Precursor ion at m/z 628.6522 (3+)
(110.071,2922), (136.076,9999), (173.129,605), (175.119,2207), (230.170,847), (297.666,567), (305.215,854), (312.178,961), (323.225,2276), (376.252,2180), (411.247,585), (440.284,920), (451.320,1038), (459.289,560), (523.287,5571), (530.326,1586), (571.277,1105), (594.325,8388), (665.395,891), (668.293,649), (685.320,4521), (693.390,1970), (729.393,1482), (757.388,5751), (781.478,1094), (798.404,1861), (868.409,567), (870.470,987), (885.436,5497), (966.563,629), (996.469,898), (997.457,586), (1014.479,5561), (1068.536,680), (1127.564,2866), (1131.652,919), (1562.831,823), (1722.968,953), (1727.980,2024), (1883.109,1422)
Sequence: [TMTpro]-AM[Oxidation]AYLESINC[Carbamidomethyl]VHR
Probability correct: 99%
Monoisotopic mass: 1882.9354 Da
Precursor error: -0.3 ppm
Backbone bonds with an ion: 12 of 12
Protein: Protein-tyrosine kinase 2-beta (Ptk2b, P70600)
Location: 536-548
Stretches of unproven order: none
Marked peaks: [(110.07, "immonium H"), (136.08, "immonium Y"), (175.12, "y_1"), (305.22, "tag ion"), (312.18, "y_2"), (376.25, "b_1"), (411.25, "y_3"), (459.29, "b_2-CH4SO"), (523.29, "b_2"), (530.33, "b_3-CH4SO"), (571.28, "y_4"), (594.33, "b_3"), (668.29, "y_5-NH3"), (685.32, "y_5"), (693.39, "b_4-CH4SO"), (729.39, "a_4"), (757.39, "b_4"), (798.40, "y_6"), (868.41, "y_7-NH3"), (870.47, "b_5"), (885.44, "y_7"), (996.47, "y_8-H2O"), (997.46, "y_8-NH3"), (1014.48, "y_8"), (1068.54, "b_7-H2O"), (1127.56, "y_9")]

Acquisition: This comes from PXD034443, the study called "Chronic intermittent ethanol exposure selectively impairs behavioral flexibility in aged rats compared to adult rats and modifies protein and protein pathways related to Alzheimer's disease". Sampled organism(s): Rattus norvegicus. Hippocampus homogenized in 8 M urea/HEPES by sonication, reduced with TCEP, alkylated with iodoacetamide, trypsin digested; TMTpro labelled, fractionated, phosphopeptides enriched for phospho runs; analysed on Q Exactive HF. Proteins were proteolysed with trypsin. Acquisition instrument: Q Exactive HF.